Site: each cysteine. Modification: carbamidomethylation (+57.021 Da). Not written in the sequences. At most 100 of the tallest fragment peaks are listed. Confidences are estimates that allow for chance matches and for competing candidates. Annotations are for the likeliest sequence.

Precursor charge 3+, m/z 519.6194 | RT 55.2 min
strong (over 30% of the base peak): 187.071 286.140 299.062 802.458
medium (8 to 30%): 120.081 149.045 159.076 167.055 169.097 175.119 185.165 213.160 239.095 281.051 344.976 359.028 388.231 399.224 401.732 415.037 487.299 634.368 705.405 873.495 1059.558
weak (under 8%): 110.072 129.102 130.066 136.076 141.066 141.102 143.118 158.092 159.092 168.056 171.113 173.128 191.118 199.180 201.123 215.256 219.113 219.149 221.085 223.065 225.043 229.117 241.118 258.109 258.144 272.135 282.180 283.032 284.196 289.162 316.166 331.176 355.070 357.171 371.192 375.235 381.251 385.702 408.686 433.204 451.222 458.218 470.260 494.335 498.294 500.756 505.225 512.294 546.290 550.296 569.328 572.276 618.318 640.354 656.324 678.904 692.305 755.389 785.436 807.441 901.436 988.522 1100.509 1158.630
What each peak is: 120.081 immonium F | 141.102 internal AP-CO | 143.118 internal AV-CO | 158.092 y1-NH3 | 159.076 a2 | 169.097 internal AP | 171.113 internal AV | 175.119 y1 | 185.165 internal VL-CO | 187.071 b2 | 191.118 internal AF-CO | 213.160 internal VL | 219.113 internal AF | 258.109 internal ADA | 258.144 a3 | 272.135 y2-NH3 | 284.196 internal AVL | 286.140 b3 | 289.162 y2 | 316.166 internal PAF | 388.231 y3 | 399.224 b4 | 401.732 y7++ | 487.299 y4 | 498.294 b5 | 569.328 b6 | 634.368 y5 | 705.405 y6 | 755.389 b8 | 785.436 y7-NH3 | 802.458 y7 | 873.495 y8 | 988.522 y9 | 1059.558 y10 | 1158.630 y11
Candidate: DAVLVADAPAFVVNR
Est. probability: 0.99
Molecular formula: C70H113N19O21
Calculated monoisotopic mass: 1555.8358 Da
Mass error: +0.3 ppm
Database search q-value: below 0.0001
Protein match: Fatty acid oxidation complex alpha-subunit (FRAAL2096, Q0RNZ0)
Protein positions: 517-531
Protein's organism: Frankia alni
Residues whose order the peaks leave open: D1-A2

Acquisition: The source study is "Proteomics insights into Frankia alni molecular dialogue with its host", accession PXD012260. The sample is from Frankia alni ACN14a. Sample conditions: strain: ACN14a. Digestion protease: trypsin. Tandem mass spectra were obtained on Q Exactive.